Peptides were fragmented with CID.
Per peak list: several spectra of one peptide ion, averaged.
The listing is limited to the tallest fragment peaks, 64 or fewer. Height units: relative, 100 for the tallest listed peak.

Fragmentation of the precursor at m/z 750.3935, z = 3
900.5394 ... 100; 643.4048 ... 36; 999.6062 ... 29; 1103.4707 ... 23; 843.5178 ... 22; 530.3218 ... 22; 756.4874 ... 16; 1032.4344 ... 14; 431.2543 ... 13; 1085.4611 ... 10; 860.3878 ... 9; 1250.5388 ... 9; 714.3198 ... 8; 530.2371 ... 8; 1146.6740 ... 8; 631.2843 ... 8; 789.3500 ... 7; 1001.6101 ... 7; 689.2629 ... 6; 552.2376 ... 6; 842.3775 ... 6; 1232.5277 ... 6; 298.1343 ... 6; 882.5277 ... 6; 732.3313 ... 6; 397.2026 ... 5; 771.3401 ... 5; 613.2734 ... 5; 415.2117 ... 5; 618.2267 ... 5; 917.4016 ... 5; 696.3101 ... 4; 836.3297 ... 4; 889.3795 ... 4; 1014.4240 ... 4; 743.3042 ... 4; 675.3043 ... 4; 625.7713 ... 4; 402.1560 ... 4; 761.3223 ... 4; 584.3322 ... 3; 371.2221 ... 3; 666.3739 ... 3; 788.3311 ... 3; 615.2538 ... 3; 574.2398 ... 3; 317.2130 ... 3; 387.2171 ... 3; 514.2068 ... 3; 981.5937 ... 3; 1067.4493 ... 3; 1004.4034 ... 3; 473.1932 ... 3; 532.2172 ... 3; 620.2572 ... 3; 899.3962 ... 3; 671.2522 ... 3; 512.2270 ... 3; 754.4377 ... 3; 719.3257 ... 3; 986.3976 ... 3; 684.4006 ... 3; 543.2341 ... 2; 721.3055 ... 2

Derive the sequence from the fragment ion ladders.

Precursor m/z 750.3935 at 3+ works out to 2248.159 Da neutral mass.

y series read C-terminus first; origin at water plus a proton (19.018):
y 317.2130: +298.1952 = a gap that this step does not resolve
y 431.2543: +114.0413 = N
y 530.3218: +99.0675 = V
y 643.4048: +113.0830 = L/I
y 756.4874: +113.0826 = L/I
y 843.5178: +87.0304 = S
y 900.5394: +57.0216 = G
y 999.6062: +99.0668 = V
y 1146.6740: +147.0678 = F
Remainder from the last y ion to MH+: 1102.49 = a gap that this step does not resolve

b series (read from the N-terminus; start 1.007, a proton):
b 415.2117: +414.2044 = a gap that this step does not resolve
b 530.2371: +115.0254 = D
b 631.2843: +101.0472 = T
b 732.3313: +101.0470 = T
b 789.3500: +57.0187 = G
b 860.3878: +71.0378 = A
b 917.4016: +57.0138 = G
b 1032.4344: +115.0328 = D
b 1103.4707: +71.0363 = A
b 1250.5388: +147.0681 = F

What the steps support is (414.2044 Da)DTTGAGDAFVGSLLVN(298.1952 Da); they leave the rest open. Each L may be isoleucine.

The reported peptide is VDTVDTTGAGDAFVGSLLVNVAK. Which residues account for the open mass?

414.2044: VDTV, 414.211 by calculation
298.1952: VAK, 298.200 by calculation
Calculated mass 2248.159 Da; observed 2248.159 Da.

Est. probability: 99%
Peak assignments:
317.2130	y(3)+
431.2543	y(4)+
530.3218	y(5)+
643.4048	y(6)+
756.4874	y(7)+
843.5178	y(8)+
900.5394	y(9)+
999.6062	y(10)+
1146.6740	y(11)+
415.2117	b(4)+
530.2371	b(5)+
631.2843	b(6)+
732.3313	b(7)+
789.3500	b(8)+
860.3878	b(9)+
917.4016	b(10)+
1032.4344	b(11)+
1103.4707	b(12)+
1250.5388	b(13)+
882.5277	y(9)-H2O+
981.5937	y(10)-H2O+
298.1343	b(3)-H2O+
397.2026	b(4)-H2O+
512.2270	b(5)-H2O+
613.2734	b(6)-H2O+
714.3198	b(7)-H2O+
771.3401	b(8)-H2O+
842.3775	b(9)-H2O+
899.3962	b(10)-H2O+
1014.4240	b(11)-H2O+
1085.4611	b(12)-H2O+
1232.5277	b(13)-H2O+
387.2171	a(4)+
371.2221	internal-GSLL